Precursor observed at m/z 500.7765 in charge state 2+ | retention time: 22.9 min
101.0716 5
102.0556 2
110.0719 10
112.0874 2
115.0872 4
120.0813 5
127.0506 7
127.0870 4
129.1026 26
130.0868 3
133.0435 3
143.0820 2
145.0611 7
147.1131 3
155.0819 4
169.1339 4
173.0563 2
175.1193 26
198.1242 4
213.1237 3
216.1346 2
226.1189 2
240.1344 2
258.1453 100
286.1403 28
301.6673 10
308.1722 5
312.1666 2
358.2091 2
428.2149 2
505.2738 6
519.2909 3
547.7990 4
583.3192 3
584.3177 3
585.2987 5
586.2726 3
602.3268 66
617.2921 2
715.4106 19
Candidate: [Carbamidomethyl]-DLLPSKDR
Match probability: 0.80
Other possibilities: D[Carbamidomethyl]LLPSKDR - 0.10
Same sequence; the site is what is uncertain.
Precursor neutral mass: 999.538 Da
Peak assignments, taking the likeliest candidate: immonium R-17 112.0874; a1 145.0611; b1 173.0563; y1 175.1193; internal SK-18 198.1242; internal SK 216.1346; a2 258.1453; b2 286.1403; y5^2 301.6673; y6^2 358.2091; internal PSKD 428.2149; y4 505.2738; y5-18 584.3177; y5-17 585.2987; y5 602.3268; y6 715.4106

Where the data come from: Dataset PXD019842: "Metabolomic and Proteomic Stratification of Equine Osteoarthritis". This sample is of Equus caballus origin. Synovial fluid from horses with varying osteoarthritis severity was analysed by label-free proteomics, both native and after ProteoMiner depletion. The study aims to find protein markers that stratify osteoarthritis severity. Conditions of this sample: material: synovial fluid; extract: native (no depletion). The protease used was trypsin. Instrument for these spectra: Q Exactive.